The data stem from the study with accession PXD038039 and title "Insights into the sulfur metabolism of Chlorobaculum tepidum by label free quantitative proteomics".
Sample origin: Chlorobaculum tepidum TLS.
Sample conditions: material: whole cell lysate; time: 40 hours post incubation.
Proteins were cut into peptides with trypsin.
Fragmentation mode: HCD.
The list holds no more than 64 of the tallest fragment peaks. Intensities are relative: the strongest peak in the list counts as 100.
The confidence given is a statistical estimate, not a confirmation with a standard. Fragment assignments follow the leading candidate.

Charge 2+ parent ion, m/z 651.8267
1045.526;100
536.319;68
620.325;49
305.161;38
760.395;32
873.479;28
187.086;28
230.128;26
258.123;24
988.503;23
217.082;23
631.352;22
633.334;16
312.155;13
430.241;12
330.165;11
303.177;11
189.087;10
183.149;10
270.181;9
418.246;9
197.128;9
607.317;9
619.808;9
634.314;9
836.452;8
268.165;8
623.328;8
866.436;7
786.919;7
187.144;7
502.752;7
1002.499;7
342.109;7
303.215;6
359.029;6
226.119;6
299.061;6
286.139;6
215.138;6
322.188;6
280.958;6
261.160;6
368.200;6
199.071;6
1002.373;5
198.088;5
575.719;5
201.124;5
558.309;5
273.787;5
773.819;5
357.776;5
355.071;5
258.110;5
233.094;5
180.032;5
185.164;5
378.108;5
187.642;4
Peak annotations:
303.177: y2 +QR
631.352: y5 +SQL
760.395: y6 +E
873.479: y7 +L
988.503: y8 +D
1045.526: y9 +G
258.123: b2 +AW
230.128: a2
286.139: internal-GDL
312.155: internal-LES-H2O
330.165: internal-LES
ID: AWGDLESQLQR (very strong)
Elemental formula: C56H87N17O19
Theoretical neutral mass: 1301.6364 Da
Mass error: +1.9 ppm
Protein: LemA family protein (CT1790.1, Q4W537)
Location: 36-46
Neutral mass: 1301.639 Da